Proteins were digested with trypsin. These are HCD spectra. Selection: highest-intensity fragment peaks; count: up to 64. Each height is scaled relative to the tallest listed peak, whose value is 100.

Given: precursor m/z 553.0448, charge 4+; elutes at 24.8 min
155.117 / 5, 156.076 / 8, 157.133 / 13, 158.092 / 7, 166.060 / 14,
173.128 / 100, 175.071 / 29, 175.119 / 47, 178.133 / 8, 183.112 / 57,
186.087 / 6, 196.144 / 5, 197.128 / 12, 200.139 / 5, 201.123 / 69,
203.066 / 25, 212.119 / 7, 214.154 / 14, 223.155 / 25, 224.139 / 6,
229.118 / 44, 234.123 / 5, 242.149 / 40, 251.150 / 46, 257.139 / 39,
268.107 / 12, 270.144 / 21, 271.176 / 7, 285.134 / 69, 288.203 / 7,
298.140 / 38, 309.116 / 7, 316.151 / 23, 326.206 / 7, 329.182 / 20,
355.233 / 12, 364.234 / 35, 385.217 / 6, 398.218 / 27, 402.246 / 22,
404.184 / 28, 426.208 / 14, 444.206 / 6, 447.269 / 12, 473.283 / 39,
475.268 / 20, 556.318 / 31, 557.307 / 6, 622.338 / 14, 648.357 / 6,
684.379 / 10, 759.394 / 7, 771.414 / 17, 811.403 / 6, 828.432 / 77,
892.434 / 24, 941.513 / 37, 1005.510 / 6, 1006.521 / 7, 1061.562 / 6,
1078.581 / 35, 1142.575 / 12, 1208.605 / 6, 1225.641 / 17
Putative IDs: {"LDSLQLLHFHLGSQM[+15.9949]ANIR": "about even", "LDSIQLLHFHLGSQM[+15.9949]ANIR": "about even"}
Mass alone cannot separate the I and L versions.
Assigned peaks (best match):
y1: 175.119
y2: 288.203
y3: 402.246
y4: 473.283
y8: 892.434
y9: 1005.510
y10: 1142.575
b2: 229.118
b3: 316.151
y1-NH3: 158.092
y2-NH3: 271.176
y3-NH3: 385.217
y5-CH4SO: 556.318
y6-CH4SO: 684.379
y7-CH4SO: 771.414
y8-CH4SO: 828.432
y9-CH4SO: 941.513
y10-CH4SO: 1078.581
y11-CH4SO: 1225.641
b3-H2O: 298.140
a2: 201.123
int SLQ: 329.182
int LQL: 355.233
int LLH: 364.234
int LHF: 398.218
int DSLQ: 444.206
y9 iso1: 1006.521